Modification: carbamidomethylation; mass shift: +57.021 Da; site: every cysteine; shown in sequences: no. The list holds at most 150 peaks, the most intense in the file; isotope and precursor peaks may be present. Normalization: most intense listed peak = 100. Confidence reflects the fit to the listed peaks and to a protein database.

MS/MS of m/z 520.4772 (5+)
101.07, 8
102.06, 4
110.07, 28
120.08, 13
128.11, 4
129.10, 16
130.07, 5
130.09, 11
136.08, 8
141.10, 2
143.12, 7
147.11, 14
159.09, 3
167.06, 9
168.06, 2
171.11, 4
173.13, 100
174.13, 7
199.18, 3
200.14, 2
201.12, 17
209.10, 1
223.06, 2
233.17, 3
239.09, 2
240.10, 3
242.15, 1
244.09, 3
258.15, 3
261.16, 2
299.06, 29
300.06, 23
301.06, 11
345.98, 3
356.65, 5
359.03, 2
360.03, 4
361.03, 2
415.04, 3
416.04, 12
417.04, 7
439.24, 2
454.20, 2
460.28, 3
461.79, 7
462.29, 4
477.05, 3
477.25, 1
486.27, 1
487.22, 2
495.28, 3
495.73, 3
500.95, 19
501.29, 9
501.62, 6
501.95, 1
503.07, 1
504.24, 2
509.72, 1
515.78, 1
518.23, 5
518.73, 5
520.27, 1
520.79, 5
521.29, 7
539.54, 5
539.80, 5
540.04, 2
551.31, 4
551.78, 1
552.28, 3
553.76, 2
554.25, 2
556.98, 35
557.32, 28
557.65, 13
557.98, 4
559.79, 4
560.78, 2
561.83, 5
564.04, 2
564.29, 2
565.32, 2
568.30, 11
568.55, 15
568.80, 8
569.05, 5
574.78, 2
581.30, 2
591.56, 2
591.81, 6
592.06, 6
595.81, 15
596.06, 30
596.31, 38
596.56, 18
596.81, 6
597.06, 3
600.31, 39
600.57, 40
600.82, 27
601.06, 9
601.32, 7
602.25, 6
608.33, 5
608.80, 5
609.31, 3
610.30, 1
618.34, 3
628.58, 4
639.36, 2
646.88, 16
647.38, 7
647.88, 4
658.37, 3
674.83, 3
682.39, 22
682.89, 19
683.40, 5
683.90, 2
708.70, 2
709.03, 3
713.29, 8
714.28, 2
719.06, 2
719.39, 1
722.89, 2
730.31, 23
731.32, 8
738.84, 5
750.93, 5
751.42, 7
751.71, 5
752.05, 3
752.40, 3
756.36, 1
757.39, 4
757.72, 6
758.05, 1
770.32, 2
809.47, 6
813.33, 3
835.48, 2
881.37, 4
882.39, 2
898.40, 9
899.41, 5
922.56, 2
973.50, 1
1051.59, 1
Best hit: SLQDASRGDPAHAGLAELGHRLAQK (very high, 99%)
Calculated mass: 2597.3422 Da
Mass error: +2.8 ppm
Bond coverage: 14 of 24
Source protein: Pre-B-cell leukemia transcription factor-interacting protein 1 (PBXIP1, Q96AQ6)
Measured neutral mass: 2597.350 Da
Stretches of unproven order: A5-D9, P10-A11, G14-L15, G19-L22, A23-Q24
Annotated peaks:
  101.07 immonium Q
  102.06 immonium E
  110.07 immonium H
  129.10 y1-H2O
  130.09 y1-NH3
  147.11 y1
  173.13 a2
  174.13 a2 isotope
  201.12 b2
  242.15 internal AGL
  258.15 y2-NH3
  461.79 y8++
  462.29 y8++ isotope
  500.95 y14+++
  501.29 y14+++ isotope
  501.62 y14+++ 2nd isotope
  503.07 y24^5
  556.98 y16+++
  557.32 y16+++ isotope
  557.65 y16+++ 2nd isotope
  557.98 y16+++ 3rd isotope
  561.83 y10++
  646.88 y12++
  647.38 y12++ isotope
  647.88 y12++ 2nd isotope
  682.39 y13++
  682.89 y13++ isotope
  683.40 y13++ 2nd isotope
  683.90 y13++ 3rd isotope
  719.06 y21+++
  719.39 y21+++ isotope
  750.93 y14++
  751.42 y14++ isotope
  751.71 b22+++
  752.05 b22+++ isotope
  757.39 y22+++
  757.72 y22+++ isotope
  758.05 y22+++ 2nd isotope
  809.47 y7
  922.56 y8
  1051.59 y9

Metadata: The sample was sourced from Homo sapiens. Conditions of this sample: method: Q Exactive, LC-MS/MS. Proteins were proteolysed with trypsin. The peptide ions were fragmented by HCD.